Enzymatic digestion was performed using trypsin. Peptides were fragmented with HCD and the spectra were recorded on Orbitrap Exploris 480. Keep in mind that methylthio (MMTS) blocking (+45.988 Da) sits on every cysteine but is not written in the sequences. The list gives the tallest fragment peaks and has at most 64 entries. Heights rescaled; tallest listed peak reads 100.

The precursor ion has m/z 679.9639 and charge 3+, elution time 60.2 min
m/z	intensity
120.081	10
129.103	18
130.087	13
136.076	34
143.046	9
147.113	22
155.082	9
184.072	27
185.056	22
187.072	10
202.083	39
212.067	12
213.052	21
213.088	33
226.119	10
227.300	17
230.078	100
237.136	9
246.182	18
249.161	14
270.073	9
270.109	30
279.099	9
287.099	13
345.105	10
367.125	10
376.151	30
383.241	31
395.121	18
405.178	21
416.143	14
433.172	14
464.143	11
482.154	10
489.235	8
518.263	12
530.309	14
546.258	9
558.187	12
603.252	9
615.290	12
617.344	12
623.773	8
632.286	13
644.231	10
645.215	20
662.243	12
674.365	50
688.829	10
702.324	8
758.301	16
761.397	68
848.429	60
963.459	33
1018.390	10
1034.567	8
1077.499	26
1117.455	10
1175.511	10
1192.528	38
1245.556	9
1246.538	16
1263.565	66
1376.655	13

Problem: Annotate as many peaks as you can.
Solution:
- imm(F), 120.081
- y1-H2O, 129.103
- y1-NH3, 130.087
- imm(Y), 136.076
- y1, 147.113
- int(GP), 155.082
- int(AD), 187.072
- a2, 202.083
- b2-H2O, 212.067
- b2-NH3, 213.052
- int(PD), 213.088
- b2, 230.078
- int(HV), 237.136
- y2, 246.182
- b3-NH3, 270.073
- int(DGP), 270.109
- int(DY), 279.099
- b3, 287.099
- int(DND), 345.105
- b4-NH3, 367.125
- int(PDY), 376.151
- y3, 383.241
- int(ADND), 416.143
- int(GPDY), 433.172
- b5-NH3, 482.154
- int(PDYI), 489.235
- y4, 530.309
- y5, 617.344
- y12-NH3^2+, 623.773
- y12^2+, 632.286
- b6-H2O, 644.231
- b6-NH3, 645.215
- b6, 662.243
- y6, 674.365
- y13^2+, 688.829
- b7-NH3, 758.301
- y7, 761.397
- y8, 848.429
- y9, 963.459
- y10, 1077.499
- y11-NH3, 1175.511
- y11, 1192.528
- y12-H2O, 1245.556
- y12-NH3, 1246.538
- y12, 1263.565
- y13, 1376.655

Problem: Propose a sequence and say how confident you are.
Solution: NDGPDYIADNDSSGSFHVK [0.99]

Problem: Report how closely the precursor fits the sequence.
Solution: The mass error is -0.6 ppm, as the calculated m/z is 679.9643.

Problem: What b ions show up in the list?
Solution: b2, b3 and b6.

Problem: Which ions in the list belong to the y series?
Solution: y1, y2, y3, y4, y5, y6, y7, y8, y9, y10, y11, y12 and y13.

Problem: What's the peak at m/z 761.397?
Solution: At m/z 761.397 the ion is y7, which denotes the last 7 residues (SGSFHVK), charge 1+.